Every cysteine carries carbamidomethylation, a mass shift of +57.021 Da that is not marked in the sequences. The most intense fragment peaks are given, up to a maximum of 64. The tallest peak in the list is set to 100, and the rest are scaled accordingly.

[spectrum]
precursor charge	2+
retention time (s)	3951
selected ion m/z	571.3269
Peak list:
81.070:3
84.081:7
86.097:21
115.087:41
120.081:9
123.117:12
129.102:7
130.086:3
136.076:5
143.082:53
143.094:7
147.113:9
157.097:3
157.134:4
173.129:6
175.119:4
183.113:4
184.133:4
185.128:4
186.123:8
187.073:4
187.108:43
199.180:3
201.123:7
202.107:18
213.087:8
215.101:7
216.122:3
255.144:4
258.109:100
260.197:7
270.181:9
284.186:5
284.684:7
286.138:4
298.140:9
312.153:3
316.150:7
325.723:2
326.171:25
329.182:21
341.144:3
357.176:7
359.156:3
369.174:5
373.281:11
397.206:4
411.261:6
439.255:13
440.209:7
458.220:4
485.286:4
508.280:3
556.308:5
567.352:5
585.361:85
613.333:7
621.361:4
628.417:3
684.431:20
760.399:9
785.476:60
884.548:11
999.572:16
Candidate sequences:
- AADVTVPDLLK, 99%
Molecular formula: C51H88N12O17 | Mass error: +0.2 ppm | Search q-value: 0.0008 | Taxon: Ectocarpus siliculosus | Specificity: one end was not made by the enzyme
Ion assignments:
84.081 → immonium K-NH3
86.097 → immonium L/I
115.087 → a2+
129.102 → y1-H2O+
130.086 → y1-NH3+
143.082 → b2+
147.113 → y1+
173.129 → int(VT-CO)
183.113 → int(VT-H2O)
187.073 → int(AD)
187.108 → int(DV-CO)
201.123 → int(VT)
213.087 → int(PD)
215.101 → int(DV)
258.109 → b3+
260.197 → y2+
286.138 → int(ADV)
298.140 → int(DVT-H2O)
312.153 → int(VPD)
316.150 → int(DVT)
326.171 → int(PDL)
329.182 → a4+
357.176 → b4+
373.281 → y3+
439.255 → int(PDLL)
458.220 → b5+
567.352 → y5-H2O+
585.361 → y5+
684.431 → y6+
785.476 → y7+
884.548 → y8+
999.572 → y9+

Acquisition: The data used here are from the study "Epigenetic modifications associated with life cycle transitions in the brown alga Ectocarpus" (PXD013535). The sample was sourced from Ectocarpus siliculosus. The sample: strain: Ec32; material: histones from isolated nuclei; extract: acid-extracted histones, SDS-PAGE gel band, protease digest. The enzyme used for digestion was trypsin. Spectra were acquired by HCD fragmentation; the instrument was Q Exactive HF-X.